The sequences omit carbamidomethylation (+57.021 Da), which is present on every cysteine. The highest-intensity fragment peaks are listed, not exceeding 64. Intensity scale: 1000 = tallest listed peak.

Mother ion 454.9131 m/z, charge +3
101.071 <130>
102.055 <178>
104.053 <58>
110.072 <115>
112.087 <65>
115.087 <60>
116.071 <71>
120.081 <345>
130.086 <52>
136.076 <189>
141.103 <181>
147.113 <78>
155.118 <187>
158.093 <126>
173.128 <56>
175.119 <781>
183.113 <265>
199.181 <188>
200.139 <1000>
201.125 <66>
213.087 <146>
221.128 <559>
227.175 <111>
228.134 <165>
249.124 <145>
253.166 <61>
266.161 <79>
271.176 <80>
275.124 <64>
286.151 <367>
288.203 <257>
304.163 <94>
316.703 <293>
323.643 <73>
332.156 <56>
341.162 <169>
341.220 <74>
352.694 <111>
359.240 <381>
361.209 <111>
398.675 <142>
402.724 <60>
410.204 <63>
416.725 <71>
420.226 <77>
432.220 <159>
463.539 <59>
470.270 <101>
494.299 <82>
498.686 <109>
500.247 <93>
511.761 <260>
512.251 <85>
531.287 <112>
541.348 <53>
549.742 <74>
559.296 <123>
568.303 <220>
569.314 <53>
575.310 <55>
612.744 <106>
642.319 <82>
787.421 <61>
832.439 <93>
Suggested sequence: NILILDQVQER with a sodium ion in place of a proton (+21.982 Da); the site is not settled
Match confidence: 90%
Protein: Complement factor H (LOC106595673, A0ABM3CBC1)
Protein's organism: Salmo salar
Precursor neutral mass: 1361.717 Da
Peaks accounted for: 200.139 a2, 175.119 y1, 286.151 y2-H2O, 511.761 y8 2+, 568.303 y9 2+, 102.055 Imm-E, 228.134 b2, 432.220 y3, 398.675 y6 2+, 101.071 Imm-Q, 158.093 y1-NH3, 559.296 y9-H2O 2+, 531.287 y4, 304.163 y2, 832.439 b7, 642.319 y5-NH3, 341.220 b3, 112.087 Imm-R-NH3

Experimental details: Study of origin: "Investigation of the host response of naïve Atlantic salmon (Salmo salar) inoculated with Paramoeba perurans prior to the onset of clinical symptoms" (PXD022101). The analysed material came from Salmo salar. Experimental condition: material: blood serum. enzyme=trypsin. Fragment spectra were generated by HCD and measured on Q Exactive.